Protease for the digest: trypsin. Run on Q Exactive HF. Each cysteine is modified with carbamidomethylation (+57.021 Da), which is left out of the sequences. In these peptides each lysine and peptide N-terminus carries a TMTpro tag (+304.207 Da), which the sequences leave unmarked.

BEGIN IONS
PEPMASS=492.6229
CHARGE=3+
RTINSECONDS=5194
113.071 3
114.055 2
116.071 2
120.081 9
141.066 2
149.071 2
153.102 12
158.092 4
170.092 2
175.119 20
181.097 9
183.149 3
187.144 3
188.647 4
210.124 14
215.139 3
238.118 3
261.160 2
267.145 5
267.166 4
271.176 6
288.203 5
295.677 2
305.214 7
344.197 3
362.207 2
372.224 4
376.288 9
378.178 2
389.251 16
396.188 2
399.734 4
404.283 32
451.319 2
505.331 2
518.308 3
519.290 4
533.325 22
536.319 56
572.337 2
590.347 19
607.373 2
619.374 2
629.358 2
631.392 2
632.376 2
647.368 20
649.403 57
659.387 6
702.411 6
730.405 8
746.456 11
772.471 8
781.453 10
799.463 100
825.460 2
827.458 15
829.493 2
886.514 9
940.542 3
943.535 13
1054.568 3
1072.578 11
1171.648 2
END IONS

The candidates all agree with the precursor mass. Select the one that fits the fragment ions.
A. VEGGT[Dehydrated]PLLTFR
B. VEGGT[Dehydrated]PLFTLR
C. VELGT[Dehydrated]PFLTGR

B fits best. Matched b and y ion counts: 15 for A, 17 for B and 5 for C.

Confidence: 90%
Matched peaks:
113.07	internal-GT[Dehydrated]-CO
120.08	F immonium
141.07	internal-GT[Dehydrated]
153.10	internal-T[Dehydrated]P-CO
158.09	y1-NH3+
175.12	y1+
181.10	internal-T[Dehydrated]P
187.14	internal-TL-CO
215.14	internal-TL
238.12	internal-GT[Dehydrated]P
261.16	internal-LF
271.18	y2-NH3+
288.20	y2+
305.21	cleaved tag
344.20	internal-LFT-H2O
362.21	internal-LFT
372.22	y3-NH3+
376.29	a1+
389.25	y3+
404.28	b1+
505.33	a2+
518.31	y4-H2O+
519.29	y4-NH3+
533.33	b2+
536.32	y4+
572.34	b3-H2O+
590.35	b3+
619.37	a4+
629.36	b4-H2O+
631.39	y5-H2O+
632.38	y5-NH3+
647.37	b4+
649.40	y5+
702.41	a5+
730.41	b5+
746.46	y6+
799.46	a6+
827.46	b6+
829.49	y7+
886.51	y8+
940.54	b7+
943.54	y9+
1054.57	y10-H2O+
1072.58	y10+